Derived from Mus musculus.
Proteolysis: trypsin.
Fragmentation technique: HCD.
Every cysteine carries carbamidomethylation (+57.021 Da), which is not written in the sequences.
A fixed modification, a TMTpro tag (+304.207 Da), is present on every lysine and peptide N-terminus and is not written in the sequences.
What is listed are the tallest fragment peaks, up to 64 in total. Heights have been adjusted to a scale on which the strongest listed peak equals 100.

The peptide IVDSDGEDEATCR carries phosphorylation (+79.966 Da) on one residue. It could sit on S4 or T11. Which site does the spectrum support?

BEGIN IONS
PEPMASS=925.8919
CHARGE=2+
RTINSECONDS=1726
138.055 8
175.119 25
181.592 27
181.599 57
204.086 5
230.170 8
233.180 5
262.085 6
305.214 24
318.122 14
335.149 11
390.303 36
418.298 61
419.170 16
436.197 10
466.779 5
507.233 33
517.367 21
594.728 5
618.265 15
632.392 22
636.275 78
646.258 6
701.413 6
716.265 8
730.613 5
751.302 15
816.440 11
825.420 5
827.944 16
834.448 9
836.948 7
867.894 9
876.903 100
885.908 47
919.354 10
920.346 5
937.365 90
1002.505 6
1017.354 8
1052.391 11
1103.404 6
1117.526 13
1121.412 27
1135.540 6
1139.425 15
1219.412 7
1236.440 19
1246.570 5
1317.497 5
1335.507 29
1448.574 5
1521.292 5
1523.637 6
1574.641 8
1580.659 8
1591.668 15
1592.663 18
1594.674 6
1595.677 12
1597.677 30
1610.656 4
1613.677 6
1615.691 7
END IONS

Looking at y4 at 507.233, y5 at 636.275 and y8 at 937.365, the match is with S4, not with T11. The peptide is IVDS[+79.9663]DGEDEATCR; the site is S4.

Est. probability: 99%
Labelled peaks:
175.119 → y1
335.149 → y2
436.197 → y3
507.233 → y4
636.275 → y5
751.302 → y6
937.365 → y8
1052.391 → y9
418.298 → b1
517.367 → b2
632.392 → b3
318.122 → y2-17
419.170 → y3-17
618.265 → y5-18
919.354 → y8-18
920.346 → y8-17
1121.412 → y10-98
1236.440 → y11-98
1335.507 → y12-98
701.413 → b4-98
816.440 → b5-98
1002.505 → b7-98
1117.526 → b8-98
1246.570 → b9-98
390.303 → a1
876.903 → precursor-98(2+)
262.085 → internal TC
305.214 → cleaved tag